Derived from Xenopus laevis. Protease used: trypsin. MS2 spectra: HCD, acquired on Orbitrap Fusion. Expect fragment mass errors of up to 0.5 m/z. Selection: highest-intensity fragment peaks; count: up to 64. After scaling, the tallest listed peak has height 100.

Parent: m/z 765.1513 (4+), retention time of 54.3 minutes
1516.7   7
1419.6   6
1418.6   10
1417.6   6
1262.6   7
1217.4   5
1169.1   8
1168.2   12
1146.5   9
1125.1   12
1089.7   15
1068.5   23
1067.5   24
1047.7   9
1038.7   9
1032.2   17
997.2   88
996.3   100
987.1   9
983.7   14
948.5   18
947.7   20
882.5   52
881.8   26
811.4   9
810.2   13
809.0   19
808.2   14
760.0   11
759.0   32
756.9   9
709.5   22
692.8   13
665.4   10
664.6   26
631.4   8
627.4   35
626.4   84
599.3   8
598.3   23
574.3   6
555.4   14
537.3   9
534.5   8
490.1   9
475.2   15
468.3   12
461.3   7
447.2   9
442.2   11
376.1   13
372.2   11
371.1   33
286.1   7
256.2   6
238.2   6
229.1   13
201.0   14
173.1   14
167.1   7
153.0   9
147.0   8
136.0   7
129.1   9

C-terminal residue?
That is lysine (K).

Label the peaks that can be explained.
ion	m/z
Imm-Y	136.0
y_1+	147.0
b_2-H2O+	238.2
b_2+	256.2
y_4+	461.3
b_4+	468.3
b_11++	534.5
b_5-H2O+	537.3
b_5+	555.4
y_9++	574.3
a_6+	598.3
b_6+	626.4
b_6+ isotope	627.4
y_10++	631.4
y_17+++	664.6
y_12++	709.5
y_13++	759.0
y_14++	808.2
y_16++	947.7
y_17-H2O++	987.1
y_17++	996.3
b_11+	1067.5
b_12-H2O+	1146.5
y_21++	1168.2
y_12+	1417.6
y_13+	1516.7

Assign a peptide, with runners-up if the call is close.
- RVVISAPSADAPMFVVGVNHEKYENSLK, probability 99%

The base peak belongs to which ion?
mz=996.3; ion=y_17++; description=the last 17 residues (PMFVVGVNHEKYENSLK), charge 2+

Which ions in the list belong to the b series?
b2, b4, b5, b6 and b11.